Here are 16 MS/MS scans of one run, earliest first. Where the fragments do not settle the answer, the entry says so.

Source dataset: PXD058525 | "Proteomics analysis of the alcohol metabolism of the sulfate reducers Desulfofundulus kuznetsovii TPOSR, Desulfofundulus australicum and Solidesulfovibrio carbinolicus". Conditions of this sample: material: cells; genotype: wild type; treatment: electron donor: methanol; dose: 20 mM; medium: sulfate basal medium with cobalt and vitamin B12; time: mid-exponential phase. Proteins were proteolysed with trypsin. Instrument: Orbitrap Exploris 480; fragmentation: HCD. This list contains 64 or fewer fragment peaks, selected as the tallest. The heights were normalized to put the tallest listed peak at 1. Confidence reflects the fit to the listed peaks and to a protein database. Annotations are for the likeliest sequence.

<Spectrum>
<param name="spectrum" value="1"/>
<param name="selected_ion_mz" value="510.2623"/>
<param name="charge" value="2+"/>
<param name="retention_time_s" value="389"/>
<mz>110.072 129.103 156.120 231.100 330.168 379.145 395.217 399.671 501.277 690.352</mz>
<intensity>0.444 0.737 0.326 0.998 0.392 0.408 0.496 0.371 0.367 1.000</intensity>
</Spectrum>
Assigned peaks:
129.103	y1-18
231.100	b2
330.168	b3
395.217	y8^2+
690.352	y7
Ranked matches:
1) TEVAGDGSRK, 0.60

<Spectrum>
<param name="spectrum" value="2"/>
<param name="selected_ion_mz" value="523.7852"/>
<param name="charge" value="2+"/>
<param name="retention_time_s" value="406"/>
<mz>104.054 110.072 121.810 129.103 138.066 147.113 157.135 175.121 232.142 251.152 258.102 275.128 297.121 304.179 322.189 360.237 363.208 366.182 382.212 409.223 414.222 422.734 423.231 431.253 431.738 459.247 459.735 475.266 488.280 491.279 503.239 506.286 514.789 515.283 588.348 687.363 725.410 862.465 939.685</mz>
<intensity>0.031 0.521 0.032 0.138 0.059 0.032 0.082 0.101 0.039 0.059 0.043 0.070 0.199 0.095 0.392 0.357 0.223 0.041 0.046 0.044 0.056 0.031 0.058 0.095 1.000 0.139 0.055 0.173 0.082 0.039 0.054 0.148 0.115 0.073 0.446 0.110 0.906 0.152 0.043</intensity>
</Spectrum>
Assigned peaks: no ion series assigned
Ranked matches: unassigned
Part of the spectrum fits: ALHHLDKGR, charge 2, m/z 523.80; its peaks: y1 175.121, y2 232.142, b3 322.189, y3 360.237, b4 459.247, y4 475.266, y5 588.348, y6 725.410, y7 862.465

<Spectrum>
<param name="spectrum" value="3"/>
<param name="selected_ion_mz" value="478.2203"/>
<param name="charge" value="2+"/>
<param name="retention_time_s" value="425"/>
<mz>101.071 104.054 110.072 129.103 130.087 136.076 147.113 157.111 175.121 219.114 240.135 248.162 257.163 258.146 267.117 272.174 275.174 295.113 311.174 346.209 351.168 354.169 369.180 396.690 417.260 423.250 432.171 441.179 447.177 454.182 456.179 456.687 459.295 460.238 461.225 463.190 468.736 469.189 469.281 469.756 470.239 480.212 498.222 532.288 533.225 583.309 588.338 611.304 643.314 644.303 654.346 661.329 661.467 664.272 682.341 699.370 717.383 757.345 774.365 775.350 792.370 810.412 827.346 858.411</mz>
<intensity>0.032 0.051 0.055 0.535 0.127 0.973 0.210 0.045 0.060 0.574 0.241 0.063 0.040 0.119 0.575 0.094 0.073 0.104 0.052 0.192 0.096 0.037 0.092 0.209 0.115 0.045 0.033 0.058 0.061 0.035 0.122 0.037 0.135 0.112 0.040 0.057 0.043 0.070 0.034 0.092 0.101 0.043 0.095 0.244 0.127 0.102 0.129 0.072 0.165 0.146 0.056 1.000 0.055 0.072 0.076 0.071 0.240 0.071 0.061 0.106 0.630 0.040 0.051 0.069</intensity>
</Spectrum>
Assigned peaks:
104.054	Imm-M
129.103	y1-18
130.087	y1-17
136.076	Imm-Y
147.113	y1
267.117	a2
295.113	b2
396.690	y6^2+
417.260	y3
532.288	y4
643.314	y5-18
644.303	y5-17
661.329	y5
774.365	y6-18
775.350	y6-17
792.370	y6
Ranked matches:
1) YMEDRNK, 0.95

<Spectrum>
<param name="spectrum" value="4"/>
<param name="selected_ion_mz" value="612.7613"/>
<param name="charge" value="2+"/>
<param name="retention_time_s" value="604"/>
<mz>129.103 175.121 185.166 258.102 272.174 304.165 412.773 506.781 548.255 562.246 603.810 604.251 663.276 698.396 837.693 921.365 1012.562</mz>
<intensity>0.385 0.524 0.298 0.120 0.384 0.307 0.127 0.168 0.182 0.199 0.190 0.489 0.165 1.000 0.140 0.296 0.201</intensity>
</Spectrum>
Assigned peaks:
175.121	y1
304.165	y2
548.255	b4
562.246	y4
604.251	precursor-17^2+
663.276	b5
921.365	b7
Ranked matches:
1) RFEDDEEER, 0.70

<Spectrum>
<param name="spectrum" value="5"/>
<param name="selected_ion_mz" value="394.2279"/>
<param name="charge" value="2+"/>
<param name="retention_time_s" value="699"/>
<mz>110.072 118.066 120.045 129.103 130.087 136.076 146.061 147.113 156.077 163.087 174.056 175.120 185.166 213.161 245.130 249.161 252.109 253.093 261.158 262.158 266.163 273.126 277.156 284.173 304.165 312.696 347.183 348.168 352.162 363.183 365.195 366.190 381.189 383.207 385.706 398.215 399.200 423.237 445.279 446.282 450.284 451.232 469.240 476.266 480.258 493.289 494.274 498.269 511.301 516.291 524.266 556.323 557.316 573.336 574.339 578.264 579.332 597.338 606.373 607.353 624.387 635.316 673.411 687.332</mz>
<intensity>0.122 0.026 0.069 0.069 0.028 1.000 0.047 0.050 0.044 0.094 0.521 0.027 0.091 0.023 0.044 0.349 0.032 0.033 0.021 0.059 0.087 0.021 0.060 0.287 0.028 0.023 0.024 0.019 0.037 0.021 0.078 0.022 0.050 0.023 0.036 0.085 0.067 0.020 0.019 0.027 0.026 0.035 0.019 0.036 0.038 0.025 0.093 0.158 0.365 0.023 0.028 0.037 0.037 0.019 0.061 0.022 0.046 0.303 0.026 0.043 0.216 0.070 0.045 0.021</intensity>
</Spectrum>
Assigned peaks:
129.103	y1-18
130.087	y1-17
147.113	y1
261.158	y2
385.706	precursor-17^2+
445.279	y4
Ranked matches:
1) ERGALNK, 0.30

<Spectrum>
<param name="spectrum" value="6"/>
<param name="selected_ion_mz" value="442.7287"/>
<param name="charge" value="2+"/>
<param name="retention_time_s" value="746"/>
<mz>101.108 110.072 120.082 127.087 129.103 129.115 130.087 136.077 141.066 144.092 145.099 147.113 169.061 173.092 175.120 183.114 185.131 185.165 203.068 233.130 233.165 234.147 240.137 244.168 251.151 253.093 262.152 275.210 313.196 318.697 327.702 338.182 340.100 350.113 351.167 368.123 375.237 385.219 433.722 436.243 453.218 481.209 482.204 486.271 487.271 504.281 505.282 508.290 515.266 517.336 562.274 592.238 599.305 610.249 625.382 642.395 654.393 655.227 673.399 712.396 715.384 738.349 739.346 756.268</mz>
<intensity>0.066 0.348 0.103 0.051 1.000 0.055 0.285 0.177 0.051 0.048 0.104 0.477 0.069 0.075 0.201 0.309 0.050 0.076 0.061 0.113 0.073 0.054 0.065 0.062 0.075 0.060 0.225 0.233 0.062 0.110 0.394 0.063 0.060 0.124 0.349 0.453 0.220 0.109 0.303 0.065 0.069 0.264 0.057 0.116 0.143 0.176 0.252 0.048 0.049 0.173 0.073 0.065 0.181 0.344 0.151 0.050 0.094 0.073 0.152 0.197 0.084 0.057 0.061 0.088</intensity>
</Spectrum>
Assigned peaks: no ion series assigned
Ranked matches: unidentified

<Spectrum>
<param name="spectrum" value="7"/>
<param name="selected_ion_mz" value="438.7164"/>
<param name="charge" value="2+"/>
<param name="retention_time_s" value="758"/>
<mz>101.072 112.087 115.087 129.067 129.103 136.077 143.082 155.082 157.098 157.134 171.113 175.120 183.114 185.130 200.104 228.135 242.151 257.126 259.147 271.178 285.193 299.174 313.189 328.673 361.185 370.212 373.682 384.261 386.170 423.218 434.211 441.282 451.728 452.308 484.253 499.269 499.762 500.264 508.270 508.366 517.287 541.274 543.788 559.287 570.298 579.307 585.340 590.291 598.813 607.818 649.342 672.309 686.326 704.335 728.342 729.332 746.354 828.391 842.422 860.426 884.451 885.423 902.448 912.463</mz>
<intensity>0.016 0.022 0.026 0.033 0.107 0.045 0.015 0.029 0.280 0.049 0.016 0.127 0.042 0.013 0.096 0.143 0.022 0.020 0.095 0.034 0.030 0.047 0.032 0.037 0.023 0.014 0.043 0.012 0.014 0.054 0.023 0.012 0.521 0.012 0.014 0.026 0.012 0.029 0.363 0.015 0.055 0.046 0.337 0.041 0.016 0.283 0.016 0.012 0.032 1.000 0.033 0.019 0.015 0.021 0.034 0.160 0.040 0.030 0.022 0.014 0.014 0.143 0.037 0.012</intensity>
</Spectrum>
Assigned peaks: no ion series assigned
Ranked matches: no peptide assigned
Part of the spectrum fits: VGAAIGVGGDRGER, charge 3, m/z 438.57; its peaks: b2 157.098, y1 175.120, b3 228.135, b4 299.174, y3 361.185, y4 517.287, y7 746.354, y9 902.448

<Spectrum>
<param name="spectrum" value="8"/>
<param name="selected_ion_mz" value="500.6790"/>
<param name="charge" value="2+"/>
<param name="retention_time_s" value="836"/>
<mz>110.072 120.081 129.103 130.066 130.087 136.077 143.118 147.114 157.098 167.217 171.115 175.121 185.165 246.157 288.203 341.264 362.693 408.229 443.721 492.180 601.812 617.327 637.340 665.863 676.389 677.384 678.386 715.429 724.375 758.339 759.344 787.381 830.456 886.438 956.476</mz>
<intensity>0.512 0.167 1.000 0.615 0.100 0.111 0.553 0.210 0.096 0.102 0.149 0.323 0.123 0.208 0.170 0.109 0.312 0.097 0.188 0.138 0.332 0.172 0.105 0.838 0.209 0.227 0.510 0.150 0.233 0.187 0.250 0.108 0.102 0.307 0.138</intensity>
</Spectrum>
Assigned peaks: no ion series assigned
Ranked matches: no confident match

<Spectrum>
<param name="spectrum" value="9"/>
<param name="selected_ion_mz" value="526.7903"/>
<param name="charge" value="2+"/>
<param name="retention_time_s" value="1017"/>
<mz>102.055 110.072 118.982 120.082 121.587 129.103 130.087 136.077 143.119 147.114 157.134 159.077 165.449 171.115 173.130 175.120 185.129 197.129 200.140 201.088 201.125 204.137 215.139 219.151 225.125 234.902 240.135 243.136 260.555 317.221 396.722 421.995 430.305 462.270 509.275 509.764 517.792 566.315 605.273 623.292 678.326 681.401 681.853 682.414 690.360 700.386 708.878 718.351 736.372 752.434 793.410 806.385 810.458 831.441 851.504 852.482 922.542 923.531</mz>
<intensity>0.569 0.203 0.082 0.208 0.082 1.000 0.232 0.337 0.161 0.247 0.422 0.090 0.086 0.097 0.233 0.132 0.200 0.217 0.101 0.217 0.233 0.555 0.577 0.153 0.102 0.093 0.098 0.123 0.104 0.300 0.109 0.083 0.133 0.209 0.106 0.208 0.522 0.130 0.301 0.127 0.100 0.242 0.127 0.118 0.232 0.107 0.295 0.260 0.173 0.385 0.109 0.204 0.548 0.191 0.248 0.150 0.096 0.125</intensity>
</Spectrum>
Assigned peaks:
102.055	a1
110.072	Imm-H
129.103	y1-18
130.087	y1-17
143.119	int. LG-28
147.114	y1
171.115	int. LG
204.137	y2
215.139	a2
225.125	b2-18
243.136	b2
317.221	y3
396.722	y7-18^2+
430.305	y4
462.270	y8^2+
517.792	precursor-18^2+
605.273	b5-18
623.292	b5
681.401	y6
718.351	b6-18
736.372	b6
793.410	y7-17
810.458	y7
831.441	b7-18
923.531	y8
Ranked matches:
1) ELENHLLGK, 0.90

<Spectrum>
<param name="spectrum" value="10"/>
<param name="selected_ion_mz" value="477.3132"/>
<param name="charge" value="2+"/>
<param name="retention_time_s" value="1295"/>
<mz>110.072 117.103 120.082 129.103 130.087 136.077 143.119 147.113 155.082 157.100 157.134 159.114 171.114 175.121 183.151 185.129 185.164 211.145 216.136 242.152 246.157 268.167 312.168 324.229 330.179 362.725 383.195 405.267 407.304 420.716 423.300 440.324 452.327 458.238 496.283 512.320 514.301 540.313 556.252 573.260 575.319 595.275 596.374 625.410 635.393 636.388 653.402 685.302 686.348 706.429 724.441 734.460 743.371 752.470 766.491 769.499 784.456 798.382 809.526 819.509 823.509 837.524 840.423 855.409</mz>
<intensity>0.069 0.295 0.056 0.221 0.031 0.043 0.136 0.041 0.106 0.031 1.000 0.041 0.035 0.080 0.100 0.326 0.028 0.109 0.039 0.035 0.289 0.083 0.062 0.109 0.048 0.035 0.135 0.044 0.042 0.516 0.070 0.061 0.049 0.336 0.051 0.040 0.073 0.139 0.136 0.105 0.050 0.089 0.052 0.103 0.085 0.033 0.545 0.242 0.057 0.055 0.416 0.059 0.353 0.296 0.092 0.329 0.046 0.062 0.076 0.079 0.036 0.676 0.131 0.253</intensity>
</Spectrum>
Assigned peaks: no ion series assigned
Ranked matches: not identified
Part of the spectrum fits: LPGLDPDAR, charge 2, m/z 477.26; its peaks: y1 175.121, b2 211.145, y2 246.157, b3 268.167, y4 458.238, y5 573.260, y6 686.348, y7 743.371, y8 840.423

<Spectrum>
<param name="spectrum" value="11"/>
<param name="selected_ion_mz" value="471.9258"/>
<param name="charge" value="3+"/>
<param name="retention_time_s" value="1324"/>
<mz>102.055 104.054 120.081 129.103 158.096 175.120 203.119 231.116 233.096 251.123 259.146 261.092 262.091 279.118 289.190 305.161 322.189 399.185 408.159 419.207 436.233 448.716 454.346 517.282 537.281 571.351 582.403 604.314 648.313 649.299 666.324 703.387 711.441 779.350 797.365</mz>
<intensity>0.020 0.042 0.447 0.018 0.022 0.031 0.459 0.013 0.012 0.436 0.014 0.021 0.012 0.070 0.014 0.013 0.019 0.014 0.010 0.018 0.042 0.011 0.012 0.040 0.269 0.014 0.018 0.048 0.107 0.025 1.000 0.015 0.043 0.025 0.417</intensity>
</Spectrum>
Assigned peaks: no ion series assigned
Ranked matches: no confident match
Part of the spectrum fits: FMETNFR, charge 2, m/z 472.72; its peaks: y1 175.120, b2 279.118, y2 322.189, b3 408.159, y3 436.233, y4 537.281, y5 666.324, y6 797.365

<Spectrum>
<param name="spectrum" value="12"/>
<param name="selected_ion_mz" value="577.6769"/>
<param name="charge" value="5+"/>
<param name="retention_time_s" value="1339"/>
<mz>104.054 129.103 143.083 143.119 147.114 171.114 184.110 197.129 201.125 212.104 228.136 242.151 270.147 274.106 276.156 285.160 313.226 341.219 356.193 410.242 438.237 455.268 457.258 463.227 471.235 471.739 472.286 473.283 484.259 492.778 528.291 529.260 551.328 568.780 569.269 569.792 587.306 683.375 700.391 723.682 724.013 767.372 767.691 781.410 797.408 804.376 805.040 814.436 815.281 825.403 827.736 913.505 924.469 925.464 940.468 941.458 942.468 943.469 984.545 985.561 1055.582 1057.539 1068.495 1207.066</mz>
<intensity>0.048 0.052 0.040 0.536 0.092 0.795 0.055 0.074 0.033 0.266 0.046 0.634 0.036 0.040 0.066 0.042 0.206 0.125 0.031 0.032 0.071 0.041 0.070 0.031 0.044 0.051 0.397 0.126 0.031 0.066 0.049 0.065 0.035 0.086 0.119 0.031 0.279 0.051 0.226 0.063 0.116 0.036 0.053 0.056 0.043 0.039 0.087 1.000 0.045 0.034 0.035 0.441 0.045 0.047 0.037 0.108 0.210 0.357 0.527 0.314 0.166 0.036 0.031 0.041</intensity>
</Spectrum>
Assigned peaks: no ion series assigned
Ranked matches: unassigned
Part of the spectrum fits: VAAVNLDPVEK, charge 2, m/z 577.83; its peaks: y1 147.114, b2 171.114, b3 242.151, y2 276.156, b4 341.219, y5 587.306, b7 683.375, y6 700.391, y8 913.505

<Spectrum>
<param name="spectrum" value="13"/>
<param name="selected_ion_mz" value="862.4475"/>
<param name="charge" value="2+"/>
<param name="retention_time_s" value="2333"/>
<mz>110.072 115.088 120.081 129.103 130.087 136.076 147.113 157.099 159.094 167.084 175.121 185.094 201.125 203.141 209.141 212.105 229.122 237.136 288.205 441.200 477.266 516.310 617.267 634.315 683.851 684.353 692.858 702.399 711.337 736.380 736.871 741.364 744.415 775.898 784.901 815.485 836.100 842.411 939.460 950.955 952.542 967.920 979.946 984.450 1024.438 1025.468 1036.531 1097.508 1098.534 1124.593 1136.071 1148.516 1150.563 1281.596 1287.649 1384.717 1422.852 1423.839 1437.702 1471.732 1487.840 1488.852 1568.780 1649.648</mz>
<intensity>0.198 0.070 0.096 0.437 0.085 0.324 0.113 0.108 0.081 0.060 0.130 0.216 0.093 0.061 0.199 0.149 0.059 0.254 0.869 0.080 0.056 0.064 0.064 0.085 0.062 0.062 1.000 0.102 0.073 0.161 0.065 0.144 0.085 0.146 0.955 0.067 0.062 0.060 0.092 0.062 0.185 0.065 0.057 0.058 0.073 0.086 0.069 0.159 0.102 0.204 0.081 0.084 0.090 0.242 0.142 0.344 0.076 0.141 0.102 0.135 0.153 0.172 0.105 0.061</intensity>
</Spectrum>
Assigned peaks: no ion series assigned
Ranked matches: no confident match

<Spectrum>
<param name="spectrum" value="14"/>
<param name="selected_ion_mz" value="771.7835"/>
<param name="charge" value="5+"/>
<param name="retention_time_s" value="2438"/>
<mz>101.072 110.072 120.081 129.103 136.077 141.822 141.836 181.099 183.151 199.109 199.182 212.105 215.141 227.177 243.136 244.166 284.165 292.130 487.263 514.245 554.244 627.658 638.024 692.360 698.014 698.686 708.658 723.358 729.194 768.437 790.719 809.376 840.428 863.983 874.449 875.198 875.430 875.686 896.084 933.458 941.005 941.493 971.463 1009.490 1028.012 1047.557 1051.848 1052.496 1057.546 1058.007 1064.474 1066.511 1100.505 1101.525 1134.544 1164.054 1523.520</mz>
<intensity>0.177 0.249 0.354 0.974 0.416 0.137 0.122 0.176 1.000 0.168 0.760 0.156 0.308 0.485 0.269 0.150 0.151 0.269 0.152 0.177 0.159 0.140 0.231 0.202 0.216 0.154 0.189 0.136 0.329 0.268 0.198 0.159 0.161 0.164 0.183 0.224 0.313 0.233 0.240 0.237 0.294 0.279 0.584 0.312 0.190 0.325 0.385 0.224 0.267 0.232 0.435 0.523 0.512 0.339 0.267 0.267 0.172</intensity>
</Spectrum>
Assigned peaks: no ion series assigned
Ranked matches: unassigned

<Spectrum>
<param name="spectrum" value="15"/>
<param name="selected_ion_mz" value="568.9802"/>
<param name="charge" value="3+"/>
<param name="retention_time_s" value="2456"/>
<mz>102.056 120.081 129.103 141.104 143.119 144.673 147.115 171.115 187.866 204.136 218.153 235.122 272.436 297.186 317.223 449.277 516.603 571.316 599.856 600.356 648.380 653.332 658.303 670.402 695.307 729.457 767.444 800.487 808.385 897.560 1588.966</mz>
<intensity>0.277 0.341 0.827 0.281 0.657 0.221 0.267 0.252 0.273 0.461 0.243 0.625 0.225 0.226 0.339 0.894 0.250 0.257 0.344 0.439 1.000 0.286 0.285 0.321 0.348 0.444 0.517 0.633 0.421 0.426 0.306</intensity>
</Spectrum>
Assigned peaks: no ion series assigned
Ranked matches: unknown

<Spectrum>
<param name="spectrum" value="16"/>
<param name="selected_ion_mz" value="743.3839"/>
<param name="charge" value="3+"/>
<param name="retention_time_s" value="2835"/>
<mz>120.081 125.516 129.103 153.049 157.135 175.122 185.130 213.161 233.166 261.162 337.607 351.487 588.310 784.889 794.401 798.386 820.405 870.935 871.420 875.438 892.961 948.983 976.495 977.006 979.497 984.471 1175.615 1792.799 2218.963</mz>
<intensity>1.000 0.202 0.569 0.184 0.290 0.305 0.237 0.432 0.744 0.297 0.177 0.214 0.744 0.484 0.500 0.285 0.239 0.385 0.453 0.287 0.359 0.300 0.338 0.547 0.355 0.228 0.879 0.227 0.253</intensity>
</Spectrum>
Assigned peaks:
120.081	Imm-F
175.122	y1
233.166	a2
261.162	b2
784.889	y14^2+
794.401	y6
820.405	y15^2+
870.935	y16^2+
948.983	y18^2+
Ranked matches:
1) LFAGVTAGSLDSMLAHYTAFR, 0.90